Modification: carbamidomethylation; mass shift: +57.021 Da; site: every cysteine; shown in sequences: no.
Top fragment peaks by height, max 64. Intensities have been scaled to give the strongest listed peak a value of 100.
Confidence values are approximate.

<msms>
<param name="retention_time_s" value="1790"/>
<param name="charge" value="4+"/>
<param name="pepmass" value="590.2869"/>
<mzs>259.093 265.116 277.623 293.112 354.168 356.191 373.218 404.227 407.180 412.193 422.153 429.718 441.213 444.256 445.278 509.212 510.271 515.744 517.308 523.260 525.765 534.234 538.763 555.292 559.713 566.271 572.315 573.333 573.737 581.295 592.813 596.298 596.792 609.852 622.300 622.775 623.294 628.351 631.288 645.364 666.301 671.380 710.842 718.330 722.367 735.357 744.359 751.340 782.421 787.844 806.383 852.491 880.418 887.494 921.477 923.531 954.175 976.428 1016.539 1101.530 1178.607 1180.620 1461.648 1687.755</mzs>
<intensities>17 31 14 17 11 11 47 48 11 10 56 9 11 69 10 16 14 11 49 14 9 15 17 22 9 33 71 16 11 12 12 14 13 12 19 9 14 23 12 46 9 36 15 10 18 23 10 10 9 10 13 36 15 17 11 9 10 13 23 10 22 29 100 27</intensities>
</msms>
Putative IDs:
  GENHALVHWSESGGPEVQAPTR (fairly high, 90%)
Chemical formula: C101H152N32O34; Precursor mass error: +1.5 ppm; Share of listed intensity explained: 35%; Protein: histidine kinase (CCNA_03143, A0A0H3CBI6); Precursor neutral mass: 2357.118 Da
Ions assigned: 356.191 is y3-NH3, 373.218 is y3, 429.718 is b8++, 444.256 is y4, 509.212 is b5, 555.292 is y5-NH3, 566.271 is b10++, 572.315 is y5, 622.300 is b6, 671.380 is y6, 782.421 is y7-H2O, 1461.648 is b14, 1687.755 is b16
Probable co-eluting peptide: YEELQITAGR, charge 2, m/z 590.30; its peaks: 293.112 is b2, 404.227 is y4, 422.153 is b3, 517.308 is y5, 645.364 is y6, 887.494 is y8, 1016.539 is y9

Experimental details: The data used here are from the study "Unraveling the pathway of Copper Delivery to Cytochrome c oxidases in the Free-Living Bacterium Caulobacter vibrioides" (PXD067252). The sample was prepared from Caulobacter vibrioides NA1000. Sample conditions: strain: NA1000; material: whole cells. Proteolytic enzyme: trypsin. The mass spectrometer was timsTOF Pro.